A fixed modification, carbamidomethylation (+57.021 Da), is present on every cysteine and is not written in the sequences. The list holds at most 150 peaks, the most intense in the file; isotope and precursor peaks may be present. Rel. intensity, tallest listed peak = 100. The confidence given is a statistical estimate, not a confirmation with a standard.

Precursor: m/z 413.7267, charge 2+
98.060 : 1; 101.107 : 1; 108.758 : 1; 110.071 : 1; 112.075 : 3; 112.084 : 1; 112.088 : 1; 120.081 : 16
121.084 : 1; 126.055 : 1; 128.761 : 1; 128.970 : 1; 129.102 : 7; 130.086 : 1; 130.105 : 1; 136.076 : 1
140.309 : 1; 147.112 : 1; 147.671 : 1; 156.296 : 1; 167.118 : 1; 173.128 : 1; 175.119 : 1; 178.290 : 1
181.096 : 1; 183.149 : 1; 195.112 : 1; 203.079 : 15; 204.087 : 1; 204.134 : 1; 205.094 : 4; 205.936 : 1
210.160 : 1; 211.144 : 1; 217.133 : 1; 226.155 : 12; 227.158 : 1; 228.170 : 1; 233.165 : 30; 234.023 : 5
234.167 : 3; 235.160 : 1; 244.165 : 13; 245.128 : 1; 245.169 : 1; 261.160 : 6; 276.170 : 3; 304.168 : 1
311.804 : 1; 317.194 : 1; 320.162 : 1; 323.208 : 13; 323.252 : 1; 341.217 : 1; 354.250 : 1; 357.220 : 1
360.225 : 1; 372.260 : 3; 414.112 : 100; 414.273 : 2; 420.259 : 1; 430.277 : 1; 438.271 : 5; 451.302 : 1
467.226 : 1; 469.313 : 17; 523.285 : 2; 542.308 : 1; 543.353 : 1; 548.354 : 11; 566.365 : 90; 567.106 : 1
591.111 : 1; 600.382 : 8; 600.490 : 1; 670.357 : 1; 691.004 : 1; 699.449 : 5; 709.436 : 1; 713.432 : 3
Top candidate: VGFYGK[Formyl]K
ID confidence: toss-up, 40%
Ion assignments: 101.11 is imm. K | 120.08 is imm. F | 121.08 is imm. F isotope | 129.10 is a2 | 130.09 is y1-NH3 | 130.11 is a2 isotope | 136.08 is imm. Y | 147.11 is y1 | 276.17 is a3 | 304.17 is b3 | 360.23 is y3 | 467.23 is b4 | 523.29 is y4 | 670.36 is y5

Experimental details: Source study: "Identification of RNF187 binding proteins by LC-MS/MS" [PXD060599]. Sampled organism(s): Homo sapiens. Sample conditions: strain: human spermatogonial stem cell line; material: cell lysate immunoprecipitate; treatment: Flag-RNF187 bait (anti-Flag IP); genotype: overexpression of Flag-RNF187; medium: DMEM/F-12 with 10% FBS; extract: anti-Flag immunoprecipitation, in-gel tryptic digest. Proteins were digested with trypsin. Spectra from Orbitrap Fusion Lumos. Processing: isotope clusters collapsed and converted to charge 1; other peaks left as measured.